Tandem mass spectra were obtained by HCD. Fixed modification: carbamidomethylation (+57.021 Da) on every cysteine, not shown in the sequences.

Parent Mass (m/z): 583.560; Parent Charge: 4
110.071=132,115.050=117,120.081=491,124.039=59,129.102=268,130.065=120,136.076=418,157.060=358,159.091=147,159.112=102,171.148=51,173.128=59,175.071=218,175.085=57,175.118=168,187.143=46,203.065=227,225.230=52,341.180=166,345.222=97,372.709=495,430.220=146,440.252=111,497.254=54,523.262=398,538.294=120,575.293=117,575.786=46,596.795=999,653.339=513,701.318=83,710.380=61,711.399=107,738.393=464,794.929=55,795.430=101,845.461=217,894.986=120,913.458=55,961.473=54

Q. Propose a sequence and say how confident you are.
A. SDPDKVTIGLLFWDGRGEGLR (99%)

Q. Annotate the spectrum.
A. 120.081 -> immonium F | 159.091 -> immonium W | 175.071 -> a2 | 175.118 -> y1 | 203.065 -> b2 | 341.180 -> internal-PDK | 345.222 -> y3 | 372.709 -> y7^2 | 430.220 -> y8^2 | 440.252 -> internal-PDKV | 523.262 -> y9^2 | 596.795 -> y10^2 | 653.339 -> y11^2 | 710.380 -> y19^3 | 738.393 -> y13^2 | 794.929 -> y14^2 | 795.430 -> y14^2 13C | 845.461 -> y15^2 | 894.986 -> y16^2 | 913.458 -> b9